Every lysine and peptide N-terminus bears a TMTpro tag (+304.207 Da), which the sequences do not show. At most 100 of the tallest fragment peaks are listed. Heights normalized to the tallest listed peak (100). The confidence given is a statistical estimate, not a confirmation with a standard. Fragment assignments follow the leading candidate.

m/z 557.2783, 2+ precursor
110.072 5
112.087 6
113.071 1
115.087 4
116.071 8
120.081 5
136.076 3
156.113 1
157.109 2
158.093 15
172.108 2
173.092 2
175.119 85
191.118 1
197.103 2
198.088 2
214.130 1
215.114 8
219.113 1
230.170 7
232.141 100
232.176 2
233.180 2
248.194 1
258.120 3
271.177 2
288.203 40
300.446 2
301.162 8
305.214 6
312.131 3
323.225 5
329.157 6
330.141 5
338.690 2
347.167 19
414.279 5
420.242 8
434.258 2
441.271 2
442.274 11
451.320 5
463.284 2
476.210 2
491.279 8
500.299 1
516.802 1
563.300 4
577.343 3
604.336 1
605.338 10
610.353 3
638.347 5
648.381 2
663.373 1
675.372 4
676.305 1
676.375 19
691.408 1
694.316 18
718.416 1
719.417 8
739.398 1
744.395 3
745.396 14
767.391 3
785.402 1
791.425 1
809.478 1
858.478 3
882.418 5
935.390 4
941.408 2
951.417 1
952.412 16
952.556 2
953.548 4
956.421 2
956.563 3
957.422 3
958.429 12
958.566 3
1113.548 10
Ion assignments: 232.141 y2 | 175.119 y1 | 347.167 y3 | 694.316 y6 | 158.093 y1-NH3 | 1113.548 p | 491.279 b2 | 215.114 y2-NH3 | 420.242 b1 | 112.087 imm(R-NH3) | 329.157 y3-H2O | 305.214 whole tag | 330.141 y3-NH3 | 882.418 b5 | 638.347 b3 | 120.081 imm(F) | 610.353 a3 | 767.391 b4 | 157.109 y1-H2O | 463.284 a2 | 476.210 y4 | 219.113 int AF | 676.305 y6-H2O | 739.398 a4 | 214.130 y2-H2O | 191.118 int AF-CO
Putative peptide: DAFEN[Deamidated]GR (prob. 99%)
Precursor error: -0.2 ppm
Explained intensity: 55%
Bonds covered: 6 of 6
Protein: Cytosolic 10-formyltetrahydrofolate dehydrogenase (ALDH1L1, O75891)
Location: 470-476

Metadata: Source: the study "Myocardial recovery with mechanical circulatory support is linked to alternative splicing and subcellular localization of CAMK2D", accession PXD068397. Taxonomy: Homo sapiens. Proteins were digested with trypsin. MS used: Q Exactive HF-X. Charge deconvolution was applied to those fragments whose charge was readable.